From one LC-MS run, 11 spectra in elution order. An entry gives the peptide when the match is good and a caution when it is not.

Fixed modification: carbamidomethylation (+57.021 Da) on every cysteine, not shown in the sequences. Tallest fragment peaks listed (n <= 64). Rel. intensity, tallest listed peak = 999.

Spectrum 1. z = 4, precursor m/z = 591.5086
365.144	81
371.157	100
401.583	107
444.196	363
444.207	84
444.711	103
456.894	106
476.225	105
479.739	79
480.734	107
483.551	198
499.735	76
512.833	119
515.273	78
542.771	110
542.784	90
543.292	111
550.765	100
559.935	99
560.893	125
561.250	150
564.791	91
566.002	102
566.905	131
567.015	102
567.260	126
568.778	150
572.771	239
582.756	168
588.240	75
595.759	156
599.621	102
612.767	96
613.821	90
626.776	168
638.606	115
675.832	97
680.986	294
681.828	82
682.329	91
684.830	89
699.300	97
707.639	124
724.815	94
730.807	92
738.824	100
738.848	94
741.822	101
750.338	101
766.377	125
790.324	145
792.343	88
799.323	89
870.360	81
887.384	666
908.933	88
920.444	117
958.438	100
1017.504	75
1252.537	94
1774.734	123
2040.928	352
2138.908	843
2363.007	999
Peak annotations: y8 (790.32); y9 (887.38); y9++ (444.20); y11++ (561.25); y14++ (730.81); y15++ (799.32); y16+++ (566.91); y20 (2138.91); b7 (766.38); b13++ (738.82); y9-NH3 (870.36); y12-H3PO4++ (595.76); y15-H3PO4++ (750.34); y20-H3PO4 (2040.93); b11-H3PO4++ (572.77); b11-H2O++ (612.77); p-H3PO4++++ (567.02); p (2363.01)
Candidate: SHPETLTHTAS(+79.97)PHPGGAEEGDR
Assignment confidence: 90%

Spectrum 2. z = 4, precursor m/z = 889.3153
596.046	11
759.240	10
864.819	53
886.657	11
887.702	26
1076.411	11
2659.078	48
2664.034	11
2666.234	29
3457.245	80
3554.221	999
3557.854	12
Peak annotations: y19++ (1076.41); p-H3PO4++++ (864.82); p (3554.22)
Candidate: Y(+79.97)CSEHS(+79.97)VNEHEDGDGDDDEGDDEEWKPTK
Assignment confidence: 25%
Other candidates: Y(+79.97)CS(+79.97)EHSVNEHEDGDGDDDEGDDEEWKPTK (20%); YCS(+79.97)EHS(+79.97)VNEHEDGDGDDDEGDDEEWKPTK (10%)
The site of the modification is ambiguous.

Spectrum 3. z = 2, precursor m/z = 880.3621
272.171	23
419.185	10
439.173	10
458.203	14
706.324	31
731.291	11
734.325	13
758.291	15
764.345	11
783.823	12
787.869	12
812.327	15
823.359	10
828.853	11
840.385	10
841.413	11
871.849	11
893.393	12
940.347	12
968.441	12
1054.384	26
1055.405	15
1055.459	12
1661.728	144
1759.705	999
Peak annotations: y2 (272.17); y3 (439.17); y6 (706.32); b9 (1054.38); y12-NH3++ (731.29); y13-H3PO4++ (734.33); p-NH3++ (871.85); p (1759.71)
Candidate: HGSFHEDEDPIGS(+79.97)PR
Assignment confidence: 90%

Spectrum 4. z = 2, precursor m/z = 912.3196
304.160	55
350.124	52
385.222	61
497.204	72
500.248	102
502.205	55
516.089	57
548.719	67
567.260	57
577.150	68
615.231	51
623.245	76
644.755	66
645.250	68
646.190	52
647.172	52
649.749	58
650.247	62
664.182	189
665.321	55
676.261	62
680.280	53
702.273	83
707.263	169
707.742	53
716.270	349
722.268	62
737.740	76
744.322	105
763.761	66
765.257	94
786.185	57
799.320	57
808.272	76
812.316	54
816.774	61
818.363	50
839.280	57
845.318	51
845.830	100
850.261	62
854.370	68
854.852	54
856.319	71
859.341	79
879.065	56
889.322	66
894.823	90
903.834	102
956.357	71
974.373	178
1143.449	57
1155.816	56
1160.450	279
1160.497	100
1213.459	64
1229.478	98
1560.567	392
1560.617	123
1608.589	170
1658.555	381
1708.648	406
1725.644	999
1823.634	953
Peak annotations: y4 (577.15); y5 (664.18); y6 (850.26); b3 (385.22); b4 (500.25); b6 (744.32); b7 (859.34); b8 (974.37); b9 (1160.45); b11++ (707.74); b12++ (765.26); b13 (1658.56); y13-NH3++ (839.28); b8-H2O (956.36); b10-H2O (1229.48); b10-H2O++ (615.23); b12-H3PO4++ (716.27); b13-H3PO4 (1560.57); p (1823.63)
Candidate: EVRDEDDDWSS(+79.97)DEF
Assignment confidence: 50%
Other candidates: EVRDEDDDWS(+79.97)SDEF (45%)
The site of the modification is ambiguous.

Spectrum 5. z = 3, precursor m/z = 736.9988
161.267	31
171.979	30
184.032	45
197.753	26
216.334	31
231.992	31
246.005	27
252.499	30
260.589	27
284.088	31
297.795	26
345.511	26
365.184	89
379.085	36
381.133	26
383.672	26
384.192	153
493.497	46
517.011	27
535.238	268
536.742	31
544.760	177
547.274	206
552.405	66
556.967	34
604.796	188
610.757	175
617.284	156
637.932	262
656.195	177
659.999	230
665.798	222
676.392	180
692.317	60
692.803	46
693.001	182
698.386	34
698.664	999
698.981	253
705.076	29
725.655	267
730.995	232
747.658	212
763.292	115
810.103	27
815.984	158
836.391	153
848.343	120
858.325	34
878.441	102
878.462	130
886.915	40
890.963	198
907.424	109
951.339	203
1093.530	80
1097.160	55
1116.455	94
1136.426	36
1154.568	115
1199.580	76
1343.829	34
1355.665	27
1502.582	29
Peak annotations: y6 (676.39); y8 (878.44); y10 (1093.53); y10++ (547.27); b9 (1116.46); b5-H3PO4 (617.28); p-H2O+++ (731.00)
Candidate: RT(+79.97)PS(+79.97)LSSLNSQDSSIEISK
Assignment confidence: 35%
Other candidates: RTPSLS(+79.97)S(+79.97)LNSQDSSIEISK (5%); RT(+79.97)PSLSS(+79.97)LNSQDSSIEISK (5%); RTPS(+79.97)LSS(+79.97)LNSQDSSIEISK (5%)
The site of the modification is ambiguous.

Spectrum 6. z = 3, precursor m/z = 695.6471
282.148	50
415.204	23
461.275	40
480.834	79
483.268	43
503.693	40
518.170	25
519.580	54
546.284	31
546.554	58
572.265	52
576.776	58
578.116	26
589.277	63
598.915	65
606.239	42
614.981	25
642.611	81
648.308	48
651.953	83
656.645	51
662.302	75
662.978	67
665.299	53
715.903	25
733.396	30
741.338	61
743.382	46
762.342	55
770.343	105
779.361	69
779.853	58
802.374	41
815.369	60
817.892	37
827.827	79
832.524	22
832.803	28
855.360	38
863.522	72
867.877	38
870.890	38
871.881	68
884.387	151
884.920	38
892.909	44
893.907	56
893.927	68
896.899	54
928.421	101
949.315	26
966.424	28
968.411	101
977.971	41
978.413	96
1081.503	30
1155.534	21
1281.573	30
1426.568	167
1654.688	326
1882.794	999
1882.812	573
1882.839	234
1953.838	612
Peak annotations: y5 (546.28); b9 (1081.50); b12 (1426.57); b13++ (770.34); b14 (1654.69); b15++ (884.39); b16 (1882.79); b17 (1953.84); y14-H3PO4++ (779.85); b16-H3PO4++ (892.91); b17-H3PO4++ (928.42); b17-H2O++ (968.41); p-H3PO4+++ (662.98)
Candidate: VETVKS(+79.97)DNKDDDIDIDAI
Assignment confidence: 75%
Other candidates: VET(+79.97)VKSDNKDDDIDIDAI (10%)
The site of the modification is ambiguous.

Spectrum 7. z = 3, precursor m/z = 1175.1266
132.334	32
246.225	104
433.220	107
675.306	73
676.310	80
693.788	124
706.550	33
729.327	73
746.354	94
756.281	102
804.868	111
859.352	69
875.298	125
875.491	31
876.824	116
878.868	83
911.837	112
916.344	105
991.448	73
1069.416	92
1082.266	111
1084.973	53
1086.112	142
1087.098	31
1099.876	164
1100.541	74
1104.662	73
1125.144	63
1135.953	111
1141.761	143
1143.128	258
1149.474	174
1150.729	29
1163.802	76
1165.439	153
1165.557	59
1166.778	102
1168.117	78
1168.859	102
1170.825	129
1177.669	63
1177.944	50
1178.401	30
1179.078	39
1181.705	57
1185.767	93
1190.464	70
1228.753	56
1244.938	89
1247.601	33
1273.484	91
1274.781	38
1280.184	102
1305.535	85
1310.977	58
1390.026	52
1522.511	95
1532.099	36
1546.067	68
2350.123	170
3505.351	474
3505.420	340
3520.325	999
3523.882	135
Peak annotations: y4 (433.22); y7 (675.31); y8 (746.35); y11 (991.45); y21++ (1069.42); y23++ (1190.46); b12++ (693.79); b29++ (1546.07); y8-NH3 (729.33); b16-NH3++ (878.87)
Candidate: RGSDAS(+79.97)DFDLLETQSACSDTS(+79.97)ESSAAGGQGNSR
Assignment confidence: 10%
Other candidates: RGS(+79.97)DASDFDLLETQSACSDTS(+79.97)ESSAAGGQGNSR (10%); RGSDAS(+79.97)DFDLLETQSACS(+79.97)DTSESSAAGGQGNSR (5%); RGS(+79.97)DASDFDLLETQSACS(+79.97)DTSESSAAGGQGNSR (5%)
The site of the modification is ambiguous.

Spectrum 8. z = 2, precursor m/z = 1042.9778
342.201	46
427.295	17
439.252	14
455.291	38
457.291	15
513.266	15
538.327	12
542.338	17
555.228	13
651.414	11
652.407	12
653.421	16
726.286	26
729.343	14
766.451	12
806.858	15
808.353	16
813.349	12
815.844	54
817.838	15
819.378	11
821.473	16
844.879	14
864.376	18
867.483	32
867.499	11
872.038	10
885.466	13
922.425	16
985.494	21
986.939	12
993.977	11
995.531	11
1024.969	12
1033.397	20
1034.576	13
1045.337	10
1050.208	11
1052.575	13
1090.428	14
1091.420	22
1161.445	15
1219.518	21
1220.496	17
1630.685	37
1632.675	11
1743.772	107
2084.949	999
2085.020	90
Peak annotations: y5 (555.23); y7 (726.29); y10 (1033.40); y11 (1090.43); y12 (1161.45); y17 (1630.69); y17++ (815.84); y18 (1743.77); b3 (342.20); b4 (455.29); b6 (651.41); b7 (766.45); b8 (867.48); b10 (995.53); b11 (1052.58); b11-H2O (1034.58); a4 (427.30); p-H3PO4++ (993.98)
Candidate: IEVLPVDTGAGGYSGNSGS(+79.97)PK
Assignment confidence: 65%
Other candidates: IEVLPVDTGAGGYSGNS(+79.97)GSPK (15%)
The site of the modification is ambiguous.

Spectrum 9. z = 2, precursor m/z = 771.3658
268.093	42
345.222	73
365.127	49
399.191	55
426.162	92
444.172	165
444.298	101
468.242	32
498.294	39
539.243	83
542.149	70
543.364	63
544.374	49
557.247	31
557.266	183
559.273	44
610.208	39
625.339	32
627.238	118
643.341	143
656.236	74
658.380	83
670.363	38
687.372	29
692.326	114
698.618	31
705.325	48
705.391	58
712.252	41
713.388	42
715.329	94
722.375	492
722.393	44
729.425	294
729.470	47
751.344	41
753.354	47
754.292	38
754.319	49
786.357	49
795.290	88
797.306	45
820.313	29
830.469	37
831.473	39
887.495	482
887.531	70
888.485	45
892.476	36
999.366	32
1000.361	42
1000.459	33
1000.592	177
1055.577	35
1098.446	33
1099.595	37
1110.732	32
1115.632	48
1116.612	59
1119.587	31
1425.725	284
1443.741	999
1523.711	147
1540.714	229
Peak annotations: y3 (345.22); y4 (444.30); y5 (543.36); y6 (658.38); y7 (729.43); y8 (830.47); y9 (887.50); y10 (1000.59); y13++ (692.33); b5 (542.15); b7 (712.25); b10 (999.37); b11 (1098.45); y13-H3PO4++ (643.34); b5-H3PO4 (444.17); b6-H3PO4 (557.27); b8-H3PO4 (715.33); b8-H2O (795.29); b9-H3PO4 (786.36); b11-H3PO4 (1000.46); p-H3PO4++ (722.38); y8 13C (831.47)
Candidate: SAST(+79.97)DLGTADVVLGR
Assignment confidence: 70%
Other candidates: SAS(+79.97)TDLGTADVVLGR (25%)
The site of the modification is ambiguous.

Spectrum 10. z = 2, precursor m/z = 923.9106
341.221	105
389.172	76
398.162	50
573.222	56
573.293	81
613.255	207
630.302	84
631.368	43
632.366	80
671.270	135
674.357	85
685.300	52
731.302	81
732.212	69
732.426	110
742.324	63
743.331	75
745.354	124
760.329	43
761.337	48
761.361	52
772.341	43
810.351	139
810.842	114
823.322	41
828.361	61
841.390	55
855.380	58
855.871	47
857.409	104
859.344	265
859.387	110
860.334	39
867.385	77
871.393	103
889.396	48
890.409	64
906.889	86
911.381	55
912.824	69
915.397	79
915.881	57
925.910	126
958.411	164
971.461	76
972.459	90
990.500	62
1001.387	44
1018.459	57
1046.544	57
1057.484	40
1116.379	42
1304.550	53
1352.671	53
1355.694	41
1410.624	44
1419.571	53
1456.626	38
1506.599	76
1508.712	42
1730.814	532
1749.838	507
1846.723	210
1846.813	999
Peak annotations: y5 (671.27); y7 (859.34); y8 (958.41); y9 (1057.48); y11 (1304.55); y12 (1419.57); y13 (1506.60); y14++ (810.35); b3 (341.22); b8 (889.40); b13 (1456.63); y5-H3PO4 (573.29); y7-H3PO4 (761.36); y10-H3PO4 (1046.54); b6-H2O (685.30); b7-H2O (772.34); b8-H2O (871.39); b9-NH3 (971.46); p-NH3++ (915.40); p (1846.81); b9-NH3 13C (972.46)
Candidate: NLLSDCSVVSTS(+79.97)LEDK
Assignment confidence: 95%

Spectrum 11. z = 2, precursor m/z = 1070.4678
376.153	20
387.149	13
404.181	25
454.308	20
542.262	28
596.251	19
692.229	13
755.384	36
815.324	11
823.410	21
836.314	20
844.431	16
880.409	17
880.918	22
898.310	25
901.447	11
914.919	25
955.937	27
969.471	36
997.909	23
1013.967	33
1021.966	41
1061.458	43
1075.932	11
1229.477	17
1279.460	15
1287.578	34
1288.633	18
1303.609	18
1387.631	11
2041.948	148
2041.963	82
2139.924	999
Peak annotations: y8 (844.43); y9 (901.45); y12 (1287.58); y16++ (880.41); y17-H3PO4++ (914.92); b7-H3PO4 (755.38); b7-NH3 (836.31); b11-NH3 (1279.46); p-H2O++ (1061.46); p (2139.92)
Candidate: NVS(+79.97)PEFVPCEGEGGFGLHK
Assignment confidence: 90%

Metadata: This one is from Homo sapiens. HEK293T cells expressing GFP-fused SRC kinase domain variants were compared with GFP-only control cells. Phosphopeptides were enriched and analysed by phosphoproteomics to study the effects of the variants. Experimental condition: strain: HEK293T; material: cell lysate; extract: TiO2 phosphopeptide enrichment; genotype: GFP only (control). The enzyme used for digestion was trypsin.